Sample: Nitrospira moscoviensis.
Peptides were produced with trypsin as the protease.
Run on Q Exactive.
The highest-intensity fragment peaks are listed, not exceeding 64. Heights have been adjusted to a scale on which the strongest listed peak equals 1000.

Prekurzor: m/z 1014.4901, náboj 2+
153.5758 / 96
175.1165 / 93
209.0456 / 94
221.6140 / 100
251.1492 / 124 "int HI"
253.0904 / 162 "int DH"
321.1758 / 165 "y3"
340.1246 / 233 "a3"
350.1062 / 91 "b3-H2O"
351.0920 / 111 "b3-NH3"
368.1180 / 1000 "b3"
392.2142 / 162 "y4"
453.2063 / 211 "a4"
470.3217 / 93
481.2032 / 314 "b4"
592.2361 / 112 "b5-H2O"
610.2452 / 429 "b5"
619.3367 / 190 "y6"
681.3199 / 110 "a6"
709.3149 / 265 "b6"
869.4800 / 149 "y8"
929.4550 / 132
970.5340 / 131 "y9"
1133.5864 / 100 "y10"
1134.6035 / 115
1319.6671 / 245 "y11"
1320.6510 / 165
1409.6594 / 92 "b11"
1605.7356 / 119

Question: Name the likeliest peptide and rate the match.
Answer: N[Deamidated]DHIEVWYTHLNLASSK (95%)

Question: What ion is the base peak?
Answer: m/z 368.1180 is labelled b3, which refers to the first 3 residues (NDH), charge 1+.

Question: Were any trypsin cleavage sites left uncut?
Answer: There are none.

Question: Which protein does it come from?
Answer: Alginate export domain-containing protein (NITMOv2_4425, A0A0K2GIM6), residues 476 to 492.

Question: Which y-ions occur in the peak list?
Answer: y3, y4, y6, y8, y9, y10 and y11.